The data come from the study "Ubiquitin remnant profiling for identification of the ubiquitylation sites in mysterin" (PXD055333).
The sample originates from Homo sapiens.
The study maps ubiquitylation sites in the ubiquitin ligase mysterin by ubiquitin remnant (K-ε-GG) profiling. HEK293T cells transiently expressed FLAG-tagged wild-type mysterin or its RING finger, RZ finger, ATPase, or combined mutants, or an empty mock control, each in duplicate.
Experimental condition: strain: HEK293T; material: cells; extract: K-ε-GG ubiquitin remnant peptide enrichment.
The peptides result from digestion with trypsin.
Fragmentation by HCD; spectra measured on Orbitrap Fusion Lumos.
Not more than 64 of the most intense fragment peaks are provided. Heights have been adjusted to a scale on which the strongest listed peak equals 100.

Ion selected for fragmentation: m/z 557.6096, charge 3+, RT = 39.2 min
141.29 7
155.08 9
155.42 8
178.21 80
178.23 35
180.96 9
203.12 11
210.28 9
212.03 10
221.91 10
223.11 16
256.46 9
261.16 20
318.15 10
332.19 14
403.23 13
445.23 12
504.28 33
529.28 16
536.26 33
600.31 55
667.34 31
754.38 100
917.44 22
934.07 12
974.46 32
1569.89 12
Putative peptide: K(gg)TGQAPGYSYTAANK, 99%
PTMs: a diglycine remnant of ubiquitin on K1; Elemental formula: C72H111N21O25; Explained intensity: 62%; Bonds covered: 10 of 14; Organism: Homo sapiens; Order not shown by the fragments: K1-Q4, N14-K15
Annotation: internal PG 155.08; y2 261.16; internal PGY 318.15; y3 332.19; y4 403.23; y5 504.28; b4 529.28; y10++ 536.26; b5 600.31; y6 667.34; b7 754.38; b8 917.44; y9 974.46